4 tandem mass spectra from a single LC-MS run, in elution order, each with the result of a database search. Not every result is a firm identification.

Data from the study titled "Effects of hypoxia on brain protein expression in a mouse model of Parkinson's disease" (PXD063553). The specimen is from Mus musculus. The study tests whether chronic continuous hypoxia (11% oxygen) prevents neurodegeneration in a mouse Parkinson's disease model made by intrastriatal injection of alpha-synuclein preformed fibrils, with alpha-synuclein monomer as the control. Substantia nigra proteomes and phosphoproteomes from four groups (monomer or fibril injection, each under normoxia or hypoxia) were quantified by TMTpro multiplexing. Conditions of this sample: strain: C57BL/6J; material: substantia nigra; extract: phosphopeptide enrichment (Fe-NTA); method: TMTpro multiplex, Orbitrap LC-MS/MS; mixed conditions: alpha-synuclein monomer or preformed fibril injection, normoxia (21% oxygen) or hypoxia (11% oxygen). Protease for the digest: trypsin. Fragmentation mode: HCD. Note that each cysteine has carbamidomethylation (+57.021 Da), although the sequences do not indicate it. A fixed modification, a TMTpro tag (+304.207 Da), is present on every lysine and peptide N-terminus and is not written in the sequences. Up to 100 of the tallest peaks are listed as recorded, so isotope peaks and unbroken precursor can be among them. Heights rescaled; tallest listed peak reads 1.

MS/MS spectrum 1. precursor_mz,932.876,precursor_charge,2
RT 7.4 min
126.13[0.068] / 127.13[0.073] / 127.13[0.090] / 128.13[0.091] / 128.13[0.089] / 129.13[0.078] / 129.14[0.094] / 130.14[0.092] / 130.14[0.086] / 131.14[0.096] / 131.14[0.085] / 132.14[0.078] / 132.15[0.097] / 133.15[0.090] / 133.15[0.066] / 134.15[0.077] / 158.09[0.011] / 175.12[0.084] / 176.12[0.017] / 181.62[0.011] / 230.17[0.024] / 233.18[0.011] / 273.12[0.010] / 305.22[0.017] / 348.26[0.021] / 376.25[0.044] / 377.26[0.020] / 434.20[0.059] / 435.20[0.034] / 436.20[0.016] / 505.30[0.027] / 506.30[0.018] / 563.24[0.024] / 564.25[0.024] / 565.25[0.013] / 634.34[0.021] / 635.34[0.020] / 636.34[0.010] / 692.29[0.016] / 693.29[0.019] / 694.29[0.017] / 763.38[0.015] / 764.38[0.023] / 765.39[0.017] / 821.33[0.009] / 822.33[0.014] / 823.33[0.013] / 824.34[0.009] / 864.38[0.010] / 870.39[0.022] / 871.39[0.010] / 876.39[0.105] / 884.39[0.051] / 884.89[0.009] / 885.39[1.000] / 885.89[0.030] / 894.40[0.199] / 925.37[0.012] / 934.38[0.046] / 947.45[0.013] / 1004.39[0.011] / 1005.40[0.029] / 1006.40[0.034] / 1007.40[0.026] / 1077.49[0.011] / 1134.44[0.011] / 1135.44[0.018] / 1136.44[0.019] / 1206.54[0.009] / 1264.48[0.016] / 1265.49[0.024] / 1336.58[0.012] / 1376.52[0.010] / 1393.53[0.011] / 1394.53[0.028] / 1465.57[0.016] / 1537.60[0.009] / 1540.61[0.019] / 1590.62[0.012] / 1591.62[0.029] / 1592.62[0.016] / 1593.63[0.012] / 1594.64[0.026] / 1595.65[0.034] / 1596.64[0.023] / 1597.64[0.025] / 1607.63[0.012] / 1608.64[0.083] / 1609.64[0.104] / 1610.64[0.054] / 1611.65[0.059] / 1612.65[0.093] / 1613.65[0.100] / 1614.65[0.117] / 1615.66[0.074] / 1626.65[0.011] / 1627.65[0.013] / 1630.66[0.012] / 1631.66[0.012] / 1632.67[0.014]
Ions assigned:
| m/z | ion |
|---|---|
| 126.13 | reporter ion |
| 127.13 | reporter ion |
| 127.13 | reporter ion |
| 128.13 | reporter ion |
| 128.13 | reporter ion |
| 129.13 | reporter ion |
| 129.14 | reporter ion |
| 130.14 | reporter ion |
| 130.14 | reporter ion |
| 131.14 | reporter ion |
| 131.14 | reporter ion |
| 132.14 | reporter ion |
| 132.15 | reporter ion |
| 133.15 | reporter ion |
| 133.15 | reporter ion |
| 134.15 | reporter ion |
| 158.09 | y1-NH3 |
| 175.12 | y1 |
| 176.12 | y1 13C |
| 273.12 | y2-NH3 |
| 305.22 | tag ion |
| 348.26 | a1 |
| 376.25 | b1 |
| 377.26 | b1 13C |
| 434.20 | y4 |
| 435.20 | y4 13C |
| 436.20 | y4 13C2 |
| 505.30 | b2 |
| 506.30 | b2 13C |
| 563.24 | y5 |
| 634.34 | b3 |
| 692.29 | y6 |
| 763.38 | b4 |
| 821.33 | y7 |
| 1004.39 | y10-H3PO4 |
ID: AEEEGGS[Phospho]EEEGSDR
Chance of being right: 0.90
Alternative assignments: none

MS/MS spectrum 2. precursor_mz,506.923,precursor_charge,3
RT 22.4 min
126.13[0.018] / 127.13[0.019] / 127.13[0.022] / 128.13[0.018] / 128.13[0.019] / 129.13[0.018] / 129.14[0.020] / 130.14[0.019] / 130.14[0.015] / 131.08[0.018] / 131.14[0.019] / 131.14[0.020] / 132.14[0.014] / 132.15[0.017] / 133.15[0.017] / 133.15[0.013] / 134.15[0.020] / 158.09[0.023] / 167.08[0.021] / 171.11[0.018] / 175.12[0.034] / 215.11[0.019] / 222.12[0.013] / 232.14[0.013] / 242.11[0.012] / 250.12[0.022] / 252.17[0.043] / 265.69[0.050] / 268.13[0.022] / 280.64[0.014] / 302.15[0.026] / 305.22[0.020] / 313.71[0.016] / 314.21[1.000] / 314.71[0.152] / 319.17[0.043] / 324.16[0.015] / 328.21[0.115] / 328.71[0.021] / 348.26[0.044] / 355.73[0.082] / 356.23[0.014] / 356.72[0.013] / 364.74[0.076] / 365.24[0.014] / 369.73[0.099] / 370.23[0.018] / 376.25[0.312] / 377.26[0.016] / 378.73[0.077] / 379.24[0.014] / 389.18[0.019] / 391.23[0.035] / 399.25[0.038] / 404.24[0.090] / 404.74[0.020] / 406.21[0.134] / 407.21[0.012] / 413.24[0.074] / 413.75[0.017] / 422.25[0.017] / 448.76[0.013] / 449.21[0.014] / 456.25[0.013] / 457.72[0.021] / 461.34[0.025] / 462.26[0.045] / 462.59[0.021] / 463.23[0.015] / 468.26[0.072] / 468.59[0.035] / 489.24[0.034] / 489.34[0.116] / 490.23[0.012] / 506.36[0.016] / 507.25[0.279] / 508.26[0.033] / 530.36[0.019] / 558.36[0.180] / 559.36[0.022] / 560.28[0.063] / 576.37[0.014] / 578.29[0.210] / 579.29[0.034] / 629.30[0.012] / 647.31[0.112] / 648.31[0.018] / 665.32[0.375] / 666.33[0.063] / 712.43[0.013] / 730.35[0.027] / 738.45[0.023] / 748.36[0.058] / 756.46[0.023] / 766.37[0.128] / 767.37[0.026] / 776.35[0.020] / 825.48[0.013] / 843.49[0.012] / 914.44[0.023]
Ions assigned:
| m/z | ion |
|---|---|
| 126.13 | reporter ion |
| 127.13 | reporter ion |
| 127.13 | reporter ion |
| 128.13 | reporter ion |
| 128.13 | reporter ion |
| 129.13 | reporter ion |
| 129.14 | reporter ion |
| 130.14 | reporter ion |
| 130.14 | reporter ion |
| 131.14 | reporter ion |
| 131.14 | reporter ion |
| 132.14 | reporter ion |
| 132.15 | reporter ion |
| 133.15 | reporter ion |
| 133.15 | reporter ion |
| 134.15 | reporter ion |
| 158.09 | y1-NH3 |
| 175.12 | y1 |
| 215.11 | y2-NH3 |
| 232.14 | y2 |
| 280.64 | y6-H2O++ |
| 302.15 | y3-NH3 |
| 305.22 | tag ion |
| 319.17 | y3 |
| 324.16 | y7-H2O++ |
| 348.26 | a1 |
| 376.25 | b1 |
| 377.26 | b1 13C |
| 389.18 | y4-NH3 |
| 406.21 | y4 |
| 407.21 | y4 13C |
| 461.34 | a2 |
| 489.24 | y5-H2O |
| 489.34 | b2 |
| 490.23 | y5-NH3 |
| 558.36 | b3-H3PO4 |
| 559.36 | b3-H3PO4 13C |
| 560.28 | y6-H2O |
| 578.29 | y6 |
| 579.29 | y6 13C |
| 647.31 | y7-H2O |
| 648.31 | y7-H2O 13C |
| 665.32 | y7 |
| 666.33 | y7 13C |
| 748.36 | y8-H2O |
| 756.46 | b5-H3PO4 |
| 766.37 | y8 |
| 767.37 | y8 13C |
| 843.49 | b6-H3PO4 |
ID: AIS[Phospho]PTSATSSGR
Chance of being right: 0.98
Alternative assignments: none

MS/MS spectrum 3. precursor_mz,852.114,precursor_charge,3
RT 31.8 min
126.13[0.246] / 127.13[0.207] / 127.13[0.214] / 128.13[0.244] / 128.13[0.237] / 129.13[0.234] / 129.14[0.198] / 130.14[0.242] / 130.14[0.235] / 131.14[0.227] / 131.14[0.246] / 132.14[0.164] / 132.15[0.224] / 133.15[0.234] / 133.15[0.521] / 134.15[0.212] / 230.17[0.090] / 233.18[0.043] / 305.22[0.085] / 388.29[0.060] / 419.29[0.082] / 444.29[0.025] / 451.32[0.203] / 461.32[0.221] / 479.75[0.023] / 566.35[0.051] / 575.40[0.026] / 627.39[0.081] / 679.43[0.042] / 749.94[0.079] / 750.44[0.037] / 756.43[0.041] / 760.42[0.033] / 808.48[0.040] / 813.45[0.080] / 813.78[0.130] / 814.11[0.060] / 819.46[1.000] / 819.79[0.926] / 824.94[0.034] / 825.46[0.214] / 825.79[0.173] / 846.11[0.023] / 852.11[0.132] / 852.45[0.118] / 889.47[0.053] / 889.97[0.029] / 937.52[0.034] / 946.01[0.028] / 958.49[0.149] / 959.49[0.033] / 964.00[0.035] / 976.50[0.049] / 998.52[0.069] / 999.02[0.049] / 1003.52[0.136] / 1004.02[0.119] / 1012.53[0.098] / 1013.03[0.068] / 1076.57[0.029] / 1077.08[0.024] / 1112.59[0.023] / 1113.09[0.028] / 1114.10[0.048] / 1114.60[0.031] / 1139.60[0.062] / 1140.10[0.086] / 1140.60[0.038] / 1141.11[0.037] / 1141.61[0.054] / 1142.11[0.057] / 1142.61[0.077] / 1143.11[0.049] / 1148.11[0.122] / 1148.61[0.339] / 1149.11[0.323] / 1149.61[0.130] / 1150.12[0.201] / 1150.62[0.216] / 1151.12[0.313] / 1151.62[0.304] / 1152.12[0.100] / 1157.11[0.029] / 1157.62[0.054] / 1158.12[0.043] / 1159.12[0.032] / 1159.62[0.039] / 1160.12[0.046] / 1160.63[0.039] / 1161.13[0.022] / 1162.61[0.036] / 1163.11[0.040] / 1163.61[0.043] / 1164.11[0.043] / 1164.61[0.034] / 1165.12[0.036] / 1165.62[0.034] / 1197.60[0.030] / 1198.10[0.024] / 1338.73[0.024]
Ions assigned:
| m/z | ion |
|---|---|
| 126.13 | reporter ion |
| 127.13 | reporter ion |
| 127.13 | reporter ion |
| 128.13 | reporter ion |
| 128.13 | reporter ion |
| 129.13 | reporter ion |
| 129.14 | reporter ion |
| 130.14 | reporter ion |
| 130.14 | reporter ion |
| 131.14 | reporter ion |
| 131.14 | reporter ion |
| 132.14 | reporter ion |
| 132.15 | reporter ion |
| 133.15 | reporter ion |
| 133.15 | reporter ion |
| 134.15 | reporter ion |
| 305.22 | tag ion |
| 451.32 | y1 |
| 461.32 | b1 |
| 479.75 | b6-H3PO4++ |
| 566.35 | y2 |
| 627.39 | b3-H3PO4 |
| 679.43 | y3 |
| 749.94 | y7++ |
| 750.44 | y7++ 13C |
| 756.43 | b4-H3PO4 |
| 760.42 | b8-H3PO4++ |
| 808.48 | y4 |
| 819.46 | p-H3PO4+++ |
| 819.79 | p-H3PO4+++ 13C |
| 824.94 | b9-H3PO4++ |
| 846.11 | p-H2O+++ |
| 852.11 | p+++ |
| 852.45 | p+++ 13C |
| 889.47 | b10-H3PO4++ |
| 889.97 | b10-H3PO4++ 13C |
| 937.52 | y5 |
| 946.01 | b11-H3PO4++ |
| 958.49 | b6-H3PO4 |
| 959.49 | b6-H3PO4 13C |
| 998.52 | y12-H3PO4++ |
| 999.02 | y12-H3PO4++ 13C |
| 1003.52 | b12-H3PO4++ |
| 1004.02 | b12-H3PO4++ 13C |
ID: RPS[Phospho]ESDKEEELDK
Chance of being right: 0.75
Alternative assignments: RPSES[Phospho]DKEEELDK [0.25]

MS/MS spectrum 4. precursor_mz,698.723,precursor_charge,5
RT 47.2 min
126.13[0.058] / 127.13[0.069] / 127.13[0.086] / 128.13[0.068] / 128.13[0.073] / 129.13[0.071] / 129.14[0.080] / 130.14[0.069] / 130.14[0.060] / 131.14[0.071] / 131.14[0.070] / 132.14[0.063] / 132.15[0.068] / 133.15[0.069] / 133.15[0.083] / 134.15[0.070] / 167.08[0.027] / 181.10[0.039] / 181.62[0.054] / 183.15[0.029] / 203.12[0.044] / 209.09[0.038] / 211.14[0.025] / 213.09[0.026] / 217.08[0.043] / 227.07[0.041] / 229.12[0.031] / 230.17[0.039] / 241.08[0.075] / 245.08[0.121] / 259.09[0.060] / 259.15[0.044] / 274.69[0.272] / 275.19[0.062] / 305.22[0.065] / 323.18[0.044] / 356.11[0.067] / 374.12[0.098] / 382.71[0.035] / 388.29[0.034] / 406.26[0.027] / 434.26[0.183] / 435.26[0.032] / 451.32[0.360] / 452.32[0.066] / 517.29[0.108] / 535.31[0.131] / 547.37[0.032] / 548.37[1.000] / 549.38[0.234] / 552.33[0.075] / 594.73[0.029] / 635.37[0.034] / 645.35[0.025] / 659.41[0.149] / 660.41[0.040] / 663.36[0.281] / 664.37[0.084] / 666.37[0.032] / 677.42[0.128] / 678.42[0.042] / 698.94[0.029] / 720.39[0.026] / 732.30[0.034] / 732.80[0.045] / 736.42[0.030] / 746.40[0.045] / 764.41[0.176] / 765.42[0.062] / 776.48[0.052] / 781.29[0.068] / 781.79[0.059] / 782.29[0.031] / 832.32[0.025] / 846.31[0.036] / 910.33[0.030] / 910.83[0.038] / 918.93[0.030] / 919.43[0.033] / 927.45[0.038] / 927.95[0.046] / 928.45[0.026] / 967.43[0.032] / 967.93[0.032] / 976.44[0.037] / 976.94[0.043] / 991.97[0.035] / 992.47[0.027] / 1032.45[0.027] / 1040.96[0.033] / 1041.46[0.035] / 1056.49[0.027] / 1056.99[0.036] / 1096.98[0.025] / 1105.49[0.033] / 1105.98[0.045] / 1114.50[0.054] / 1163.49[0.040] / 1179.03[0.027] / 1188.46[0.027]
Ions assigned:
| m/z | ion |
|---|---|
| 126.13 | reporter ion |
| 127.13 | reporter ion |
| 127.13 | reporter ion |
| 128.13 | reporter ion |
| 128.13 | reporter ion |
| 129.13 | reporter ion |
| 129.14 | reporter ion |
| 130.14 | reporter ion |
| 130.14 | reporter ion |
| 131.14 | reporter ion |
| 131.14 | reporter ion |
| 132.14 | reporter ion |
| 132.15 | reporter ion |
| 133.15 | reporter ion |
| 133.15 | reporter ion |
| 134.15 | reporter ion |
| 183.15 | int PL-CO |
| 211.14 | int PL |
| 217.08 | int ED-CO |
| 227.07 | int ED-H2O |
| 229.12 | int VE |
| 241.08 | int EE-H2O |
| 245.08 | int ED |
| 259.09 | int EE |
| 274.69 | y2++ |
| 275.19 | y2++ 13C |
| 305.22 | tag ion |
| 356.11 | int EED-H2O |
| 374.12 | int EED |
| 406.26 | a1 |
| 434.26 | b1 |
| 435.26 | b1 13C |
| 451.32 | y1 |
| 452.32 | y1 13C |
| 517.29 | b2-H2O |
| 535.31 | b2 |
| 548.37 | y2 |
| 549.38 | y2 13C |
| 635.37 | a3 |
| 645.35 | b3-H2O |
| 659.41 | y3-H2O |
| 660.41 | y3-H2O 13C |
| 663.36 | b3 |
| 664.37 | b3 13C |
| 677.42 | y3 |
| 678.42 | y3 13C |
| 736.42 | a4 |
| 746.40 | b4-H2O |
| 764.41 | b4 |
| 765.42 | b4 13C |
| 776.48 | y4 |
| 918.93 | b13++ |
| 919.43 | b13++ 13C |
| 927.45 | b14-H3PO4++ |
| 927.95 | b14-H3PO4++ 13C |
| 928.45 | b14-H3PO4++ 13C2 |
| 967.43 | b14-H2O++ |
| 967.93 | b14-H2O++ 13C |
| 976.44 | b14++ |
| 976.94 | b14++ 13C |
| 991.97 | b15-H3PO4++ |
| 992.47 | b15-H3PO4++ 13C |
| 1040.96 | b15++ |
| 1041.46 | b15++ 13C |
| 1056.49 | b16-H3PO4++ |
| 1056.99 | b16-H3PO4++ 13C |
ID: ETQTPLATHQS[Phospho]EEDEEDEEMVEPK
Chance of being right: 0.85
Alternative assignments: ETQTPLAT[Phospho]HQSEEDEEDEEMVEPK [0.10]